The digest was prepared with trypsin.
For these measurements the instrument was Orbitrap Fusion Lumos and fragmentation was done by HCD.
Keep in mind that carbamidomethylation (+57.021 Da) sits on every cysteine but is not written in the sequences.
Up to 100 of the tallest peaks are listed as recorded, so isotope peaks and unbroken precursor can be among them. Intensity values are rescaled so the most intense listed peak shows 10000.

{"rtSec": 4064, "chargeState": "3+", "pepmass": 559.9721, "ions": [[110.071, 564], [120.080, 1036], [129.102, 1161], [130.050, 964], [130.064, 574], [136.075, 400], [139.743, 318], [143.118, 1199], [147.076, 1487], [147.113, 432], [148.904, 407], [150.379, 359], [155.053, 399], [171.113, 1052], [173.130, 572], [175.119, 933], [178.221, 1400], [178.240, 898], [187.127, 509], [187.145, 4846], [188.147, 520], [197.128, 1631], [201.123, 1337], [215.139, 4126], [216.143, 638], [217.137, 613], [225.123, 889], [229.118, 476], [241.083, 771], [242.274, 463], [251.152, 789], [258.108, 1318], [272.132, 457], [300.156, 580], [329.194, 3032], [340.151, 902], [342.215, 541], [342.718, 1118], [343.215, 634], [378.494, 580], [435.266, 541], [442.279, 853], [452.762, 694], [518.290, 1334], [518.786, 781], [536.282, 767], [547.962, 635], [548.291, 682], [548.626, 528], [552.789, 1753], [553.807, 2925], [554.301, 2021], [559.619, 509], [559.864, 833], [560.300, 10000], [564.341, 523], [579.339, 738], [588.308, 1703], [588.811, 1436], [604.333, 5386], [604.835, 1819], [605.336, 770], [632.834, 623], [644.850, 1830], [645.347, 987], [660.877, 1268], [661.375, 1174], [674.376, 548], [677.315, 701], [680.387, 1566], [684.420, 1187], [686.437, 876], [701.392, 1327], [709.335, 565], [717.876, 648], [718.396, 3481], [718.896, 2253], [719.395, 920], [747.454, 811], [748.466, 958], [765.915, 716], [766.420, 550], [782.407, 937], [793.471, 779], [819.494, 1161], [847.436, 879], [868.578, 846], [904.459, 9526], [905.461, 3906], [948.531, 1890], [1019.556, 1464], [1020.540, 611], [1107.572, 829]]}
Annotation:
y1 +R 175.12
y3 +PG 329.19
y4 +L 442.28
y5 +H 579.34
y6 +T 680.39
y7 +L 793.47
y9^2+ +NQ 518.29
y10^2+ +A 553.81
y11^2+ +T 604.33
y12^2+ +L 660.88
y13^2+ +D 718.40
b2-H2O 225.12
b3-H2O 340.15
a2 215.14
prec-NH3^3+ 554.30
Imm-H 110.07
a2 isotope 216.14
y11^2+ isotope 604.84
y11^2+ 2nd isotope 605.34
y12^2+ isotope 661.38
y13^2+ isotope 718.90
y13^2+ 2nd isotope 719.40
Ranking:
1) ELDLTANQLTHLPGR: 99%
Mods: none
Monoisotopic mass: 1676.8846 Da
Mass error: +5.9 ppm
Cleavage: one end was not made by the enzyme